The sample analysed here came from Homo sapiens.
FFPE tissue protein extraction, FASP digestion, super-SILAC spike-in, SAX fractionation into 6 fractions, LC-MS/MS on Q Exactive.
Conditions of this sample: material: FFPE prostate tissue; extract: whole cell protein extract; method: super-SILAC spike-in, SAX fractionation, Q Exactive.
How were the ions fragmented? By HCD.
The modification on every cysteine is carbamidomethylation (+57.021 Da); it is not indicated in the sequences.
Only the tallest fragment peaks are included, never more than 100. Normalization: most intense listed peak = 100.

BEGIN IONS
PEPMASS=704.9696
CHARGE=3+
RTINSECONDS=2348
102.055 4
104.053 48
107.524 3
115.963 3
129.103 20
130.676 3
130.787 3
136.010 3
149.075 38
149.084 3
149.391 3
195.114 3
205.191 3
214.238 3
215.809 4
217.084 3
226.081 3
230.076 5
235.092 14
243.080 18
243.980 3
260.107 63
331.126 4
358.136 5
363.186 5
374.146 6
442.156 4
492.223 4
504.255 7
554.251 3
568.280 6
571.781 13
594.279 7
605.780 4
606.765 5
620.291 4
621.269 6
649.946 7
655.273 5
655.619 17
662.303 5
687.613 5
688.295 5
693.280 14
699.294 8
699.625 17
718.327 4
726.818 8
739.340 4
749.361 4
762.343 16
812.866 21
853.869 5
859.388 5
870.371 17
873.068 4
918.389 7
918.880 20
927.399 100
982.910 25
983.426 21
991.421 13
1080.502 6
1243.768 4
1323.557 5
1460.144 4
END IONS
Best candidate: MQNDTAENETTEKEEKSE, probability 99%
PTMs: none; Error: +3.3 ppm; Observed mass: 2111.887 Da
Fragment assignments: y16++ 927.399, b2+ 260.107, Imm-M 104.053, y17-NH3++ 982.910, b17++ 983.426, y14++ 812.866, y16-NH3++ 918.880, b2-NH3+ 243.080, parent-NH3+++ isotope 699.625, y15++ 870.371, y13++ 762.343, y2+ 235.092, y17++ 991.421, parent-NH3+++ 699.294, y12++ 726.818, y16-H2O++ 918.389, b3+ 374.146, y9+ 1080.502, y5+ 621.269, y3+ 363.186, internal-ND 230.076, y11++ 662.303, internal-QND 358.136, Imm-E 102.055, y6+ 749.361, y4+ 492.223, internal-NDT 331.126, y2-H2O+ 217.084